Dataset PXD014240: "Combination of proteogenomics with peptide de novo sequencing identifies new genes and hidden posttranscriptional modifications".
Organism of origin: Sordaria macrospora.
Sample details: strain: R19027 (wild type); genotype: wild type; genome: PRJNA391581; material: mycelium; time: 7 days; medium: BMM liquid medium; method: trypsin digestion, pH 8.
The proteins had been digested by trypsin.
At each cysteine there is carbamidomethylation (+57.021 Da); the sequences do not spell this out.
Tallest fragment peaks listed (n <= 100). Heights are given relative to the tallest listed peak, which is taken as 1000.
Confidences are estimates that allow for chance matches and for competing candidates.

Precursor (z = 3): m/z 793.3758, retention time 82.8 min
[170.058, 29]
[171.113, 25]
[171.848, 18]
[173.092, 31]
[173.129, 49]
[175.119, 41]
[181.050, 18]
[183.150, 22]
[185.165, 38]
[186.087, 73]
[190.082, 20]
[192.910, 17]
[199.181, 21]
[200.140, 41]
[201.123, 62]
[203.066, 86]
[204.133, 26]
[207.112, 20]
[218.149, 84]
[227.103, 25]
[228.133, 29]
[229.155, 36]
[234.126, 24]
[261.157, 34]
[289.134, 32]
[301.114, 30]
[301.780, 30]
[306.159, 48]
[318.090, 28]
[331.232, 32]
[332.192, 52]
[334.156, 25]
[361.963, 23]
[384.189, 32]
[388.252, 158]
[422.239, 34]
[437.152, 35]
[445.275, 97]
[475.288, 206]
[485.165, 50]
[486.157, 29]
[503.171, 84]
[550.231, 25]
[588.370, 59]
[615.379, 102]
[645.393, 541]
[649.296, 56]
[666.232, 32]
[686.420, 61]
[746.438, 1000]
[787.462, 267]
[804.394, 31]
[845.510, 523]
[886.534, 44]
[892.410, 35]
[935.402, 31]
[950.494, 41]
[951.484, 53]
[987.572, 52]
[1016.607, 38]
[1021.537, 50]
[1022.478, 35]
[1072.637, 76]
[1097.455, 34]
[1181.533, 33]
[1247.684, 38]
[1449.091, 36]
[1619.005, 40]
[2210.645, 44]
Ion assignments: 171.113 internal-GL, 186.087 internal-GQ, 200.140 y2-H2O, 201.123 y2-NH3, 203.066 b2, 218.149 y2, 228.133 internal-GGL, 301.114 internal-DGQ, 318.090 b3, 331.232 y3, 388.252 y4, 475.288 y5, 485.165 b5-H2O, 503.171 b5, 588.370 y6, 645.393 y7, 666.232 b6, 746.438 y8, 845.510 y9, 1072.637 y12
Best hit: SDDGQYTFSMSSGGLVTGLSGLAK (prob. 99%)
Formula: C101H160N26O38S | Calculated monoisotopic mass: 2377.1108 Da | Mass error: -2.2 ppm | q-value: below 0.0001 | Species: Sordaria macrospora | Neutral mass: 2377.106 Da